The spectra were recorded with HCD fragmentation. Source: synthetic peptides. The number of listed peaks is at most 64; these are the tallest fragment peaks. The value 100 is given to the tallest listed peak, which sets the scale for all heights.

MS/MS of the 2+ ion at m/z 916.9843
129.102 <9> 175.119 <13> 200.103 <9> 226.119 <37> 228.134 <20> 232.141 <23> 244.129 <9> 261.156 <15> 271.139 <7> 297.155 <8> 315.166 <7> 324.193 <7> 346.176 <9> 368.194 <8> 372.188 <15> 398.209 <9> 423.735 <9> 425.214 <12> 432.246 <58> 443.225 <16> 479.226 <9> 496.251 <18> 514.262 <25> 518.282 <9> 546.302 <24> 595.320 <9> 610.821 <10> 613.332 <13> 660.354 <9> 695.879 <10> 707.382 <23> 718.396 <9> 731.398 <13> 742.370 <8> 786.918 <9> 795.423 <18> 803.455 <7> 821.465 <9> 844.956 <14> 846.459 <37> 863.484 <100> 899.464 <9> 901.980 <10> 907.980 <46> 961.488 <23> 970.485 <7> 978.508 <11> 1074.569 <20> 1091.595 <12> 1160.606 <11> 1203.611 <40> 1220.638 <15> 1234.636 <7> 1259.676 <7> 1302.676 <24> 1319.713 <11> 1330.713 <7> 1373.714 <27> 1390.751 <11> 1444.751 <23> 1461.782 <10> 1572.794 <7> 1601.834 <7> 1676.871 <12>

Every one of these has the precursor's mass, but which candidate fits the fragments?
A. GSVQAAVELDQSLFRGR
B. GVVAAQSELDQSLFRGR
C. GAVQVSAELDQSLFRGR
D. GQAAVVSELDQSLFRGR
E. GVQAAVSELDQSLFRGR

Pick A, GSVQAAVELDQSLFRGR. Ion matches (b and y): 24 for A, 13 for B, 13 for C, 12 for D and 13 for E.

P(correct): 99%
Matched peaks:
  175.119 y1
  200.103 internal QA
  226.119 b3-H2O
  228.134 internal VQ
  232.141 y2
  244.129 b3
  271.139 internal QAA
  297.155 internal SVQ-H2O
  315.166 internal SVQ
  372.188 b4
  425.214 b5-H2O
  443.225 b5
  496.251 b6-H2O
  514.262 b6
  518.282 y4-NH3
  546.302 y9(2+)
  595.320 b7-H2O
  610.821 y10(2+)
  613.332 b7
  660.354 y11(2+)
  695.879 y12(2+)
  718.396 y6-NH3
  731.398 y13(2+)
  742.370 b8
  786.918 y14-NH3(2+)
  795.423 y14(2+)
  844.956 y15(2+)
  846.459 y7-NH3
  863.484 y7
  907.980 prec-H2O(2+)
  961.488 y8-NH3
  970.485 b10
  978.508 y8
  1074.569 y9-NH3
  1091.595 y9
  1203.611 y10-NH3
  1220.638 y10
  1302.676 y11-NH3
  1319.713 y11
  1373.714 y12-NH3
  1390.751 y12
  1444.751 y13-NH3
  1461.782 y13
  1601.834 b15